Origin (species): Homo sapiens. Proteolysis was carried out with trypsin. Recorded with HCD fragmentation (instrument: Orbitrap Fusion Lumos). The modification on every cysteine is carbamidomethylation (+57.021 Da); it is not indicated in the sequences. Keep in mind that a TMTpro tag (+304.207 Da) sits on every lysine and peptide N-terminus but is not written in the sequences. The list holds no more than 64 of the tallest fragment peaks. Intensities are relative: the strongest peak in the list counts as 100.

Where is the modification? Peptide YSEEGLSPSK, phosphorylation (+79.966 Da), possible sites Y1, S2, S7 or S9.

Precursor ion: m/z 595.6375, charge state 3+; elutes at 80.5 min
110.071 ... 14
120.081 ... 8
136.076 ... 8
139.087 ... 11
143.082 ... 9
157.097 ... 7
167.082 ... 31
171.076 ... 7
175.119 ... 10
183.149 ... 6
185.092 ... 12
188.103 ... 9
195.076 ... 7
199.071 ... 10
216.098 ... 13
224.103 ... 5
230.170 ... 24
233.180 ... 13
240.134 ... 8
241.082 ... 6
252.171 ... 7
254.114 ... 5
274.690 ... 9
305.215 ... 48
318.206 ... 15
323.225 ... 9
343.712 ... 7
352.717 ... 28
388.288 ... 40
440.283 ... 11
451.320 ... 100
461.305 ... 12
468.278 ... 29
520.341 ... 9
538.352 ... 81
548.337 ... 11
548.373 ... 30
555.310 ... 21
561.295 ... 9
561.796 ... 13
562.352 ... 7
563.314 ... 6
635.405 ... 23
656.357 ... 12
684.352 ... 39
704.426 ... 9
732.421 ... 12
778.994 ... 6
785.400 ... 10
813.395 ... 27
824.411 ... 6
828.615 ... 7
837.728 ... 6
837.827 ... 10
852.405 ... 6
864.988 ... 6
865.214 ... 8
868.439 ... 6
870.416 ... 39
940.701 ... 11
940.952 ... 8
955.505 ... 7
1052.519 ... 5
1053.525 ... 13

YSEEGLS[Phospho]PSK, modified at S7. The fragment evidence, y3(2+) at 318.206, y2 at 538.352 and y3 at 635.405, agrees with S7 but not with S9. It is S7, and not S2, that fits b3 at 684.352, b4 at 813.395 and b5 at 870.416. The modification must be on S7, not on Y1, to fit b1 at 468.278, b3 at 684.352 and b5 at 870.416.

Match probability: 0.99
Identified fragments: immonium Y (136.076); int(PS-28) (157.097); int(PS-18) (167.082); int(PS) (185.092); tag ion (305.215); y3(2+) (318.206); y4-98(2+) (352.717); a1 (440.283); y1 (451.320); b1 (468.278); y2-18 (520.341); y2 (538.352); b2 (555.310); y3 (635.405); a3 (656.357); b3 (684.352); y4-98 (704.426); a4 (785.400); b4 (813.395); b5-18 (852.405); b5 (870.416); b7-98 (1052.519)